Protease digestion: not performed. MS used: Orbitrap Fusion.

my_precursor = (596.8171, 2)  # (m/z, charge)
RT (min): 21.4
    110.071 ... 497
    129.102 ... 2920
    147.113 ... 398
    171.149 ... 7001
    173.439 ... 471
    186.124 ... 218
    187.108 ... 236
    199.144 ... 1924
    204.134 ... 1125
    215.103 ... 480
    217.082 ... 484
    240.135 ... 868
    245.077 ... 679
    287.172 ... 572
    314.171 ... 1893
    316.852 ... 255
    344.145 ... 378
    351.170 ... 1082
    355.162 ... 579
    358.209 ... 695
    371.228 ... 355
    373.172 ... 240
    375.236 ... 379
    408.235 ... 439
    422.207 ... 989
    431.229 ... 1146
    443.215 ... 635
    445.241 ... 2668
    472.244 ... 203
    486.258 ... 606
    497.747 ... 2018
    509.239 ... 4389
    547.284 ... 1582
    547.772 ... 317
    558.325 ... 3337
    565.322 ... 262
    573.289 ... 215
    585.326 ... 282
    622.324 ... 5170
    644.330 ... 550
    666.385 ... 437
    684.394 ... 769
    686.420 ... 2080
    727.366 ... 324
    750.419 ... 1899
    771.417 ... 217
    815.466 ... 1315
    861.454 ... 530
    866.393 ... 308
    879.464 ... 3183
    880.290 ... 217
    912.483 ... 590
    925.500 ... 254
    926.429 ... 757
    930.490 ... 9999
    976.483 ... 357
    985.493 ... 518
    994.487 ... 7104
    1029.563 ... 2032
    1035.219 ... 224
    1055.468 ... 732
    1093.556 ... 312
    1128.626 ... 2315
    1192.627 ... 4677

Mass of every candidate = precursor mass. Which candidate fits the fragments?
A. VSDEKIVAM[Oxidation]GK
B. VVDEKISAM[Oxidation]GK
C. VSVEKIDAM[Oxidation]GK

VVDEKISAM[Oxidation]GK, candidate B.

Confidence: firm, 99%
Ions assigned:
129.10: y1-H2O
147.11: y1
171.15: a2
186.12: y2-H2O
187.11: y2-NH3
199.14: b2
204.13: y2
215.10: int. VD
217.08: int. DE-CO
245.08: int. DE
287.17: y3-CH4SO
314.17: b3
344.15: int. VDE
351.17: y3
355.16: int. DEK-H2O
358.21: y4-CH4SO
371.23: int. EKI
373.17: int. DEK
422.21: y4
431.23: y8-H2O^2+
443.22: b4
445.24: y5-CH4SO
486.26: int. DEKI
497.75: y9^2+
509.24: y5
547.28: y10^2+
558.33: y6-CH4SO
622.32: y6
666.39: b6-H2O
684.39: b6
686.42: y7-CH4SO
750.42: y7
815.47: y8-CH4SO
861.45: y8-H2O
879.46: y8
925.50: b9-CH4SO
930.49: y9-CH4SO
976.48: y9-H2O
994.49: y9
1029.56: y10-CH4SO
1093.56: y10
1192.63: parent